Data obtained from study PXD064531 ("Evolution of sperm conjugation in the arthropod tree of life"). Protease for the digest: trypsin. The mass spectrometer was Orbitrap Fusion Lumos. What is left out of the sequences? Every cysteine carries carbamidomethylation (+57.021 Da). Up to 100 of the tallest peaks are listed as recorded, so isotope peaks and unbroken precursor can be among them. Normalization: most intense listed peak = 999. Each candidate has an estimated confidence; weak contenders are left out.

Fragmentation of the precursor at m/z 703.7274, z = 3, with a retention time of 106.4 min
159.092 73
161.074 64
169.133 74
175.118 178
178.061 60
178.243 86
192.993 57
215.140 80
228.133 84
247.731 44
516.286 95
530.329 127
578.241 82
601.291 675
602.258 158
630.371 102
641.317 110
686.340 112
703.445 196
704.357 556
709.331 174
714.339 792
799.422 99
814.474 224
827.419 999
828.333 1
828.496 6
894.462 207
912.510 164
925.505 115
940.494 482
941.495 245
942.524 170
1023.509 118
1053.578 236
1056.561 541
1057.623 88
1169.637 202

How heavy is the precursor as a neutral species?
In daltons, 2108.160, from (m/z − 1.00728) × 3.

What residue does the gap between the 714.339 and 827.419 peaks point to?
The distance between the peaks is 113.080, which fits the residue mass of leucine or isoleucine (L/I), 113.084.

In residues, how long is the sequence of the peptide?
A total of 18 residues.

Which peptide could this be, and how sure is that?
* RDDVDIILINQNVAELIR (high)

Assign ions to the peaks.
175.118 = y1 | 228.133 = int(IN) | 530.329 = y4 | 686.340 = a6 | 714.339 = b6 | 799.422 = a7 | 814.474 = y7 | 827.419 = b7 | 912.510 = a8 | 925.505 = y8-NH3 | 940.494 = b8 | 941.495 = b8 isotope | 942.524 = y8 | 1053.578 = b9 | 1056.561 = y9 | 1169.637 = y10